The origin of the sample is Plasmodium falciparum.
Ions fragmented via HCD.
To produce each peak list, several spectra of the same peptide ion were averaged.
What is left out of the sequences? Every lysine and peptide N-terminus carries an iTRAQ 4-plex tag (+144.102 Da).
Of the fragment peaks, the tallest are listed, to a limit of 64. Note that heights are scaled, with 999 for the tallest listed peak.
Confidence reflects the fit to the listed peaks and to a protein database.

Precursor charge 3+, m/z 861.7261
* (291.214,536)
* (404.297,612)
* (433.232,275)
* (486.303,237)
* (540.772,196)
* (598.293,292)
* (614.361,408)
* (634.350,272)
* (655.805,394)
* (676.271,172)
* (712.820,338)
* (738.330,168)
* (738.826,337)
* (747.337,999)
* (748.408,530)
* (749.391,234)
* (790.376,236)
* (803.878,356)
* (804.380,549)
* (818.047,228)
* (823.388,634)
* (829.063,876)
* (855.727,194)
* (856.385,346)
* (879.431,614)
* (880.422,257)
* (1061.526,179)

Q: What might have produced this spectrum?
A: DIIQHNTNDDNS(+79.97)LMNDDIK (99%)

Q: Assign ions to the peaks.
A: 291.214 is y1 | 404.297 is y2 | 433.232 is b6²⁺ | 486.303 is b3 | 598.293 is b9²⁺ | 614.361 is b4 | 634.350 is y4 | 655.805 is b10²⁺ | 712.820 is b11²⁺ | 747.337 is b12-H3PO4²⁺ | 803.878 is b13-H3PO4²⁺ | 804.380 is b13-H3PO4²⁺ isotope | 829.063 is prec-H3PO4³⁺ | 855.727 is prec-H2O³⁺ | 879.431 is y6 | 880.422 is y6 isotope | 1061.526 is y8-H3PO4

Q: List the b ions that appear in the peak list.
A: b3, b4, b6, b9, b10 and b11.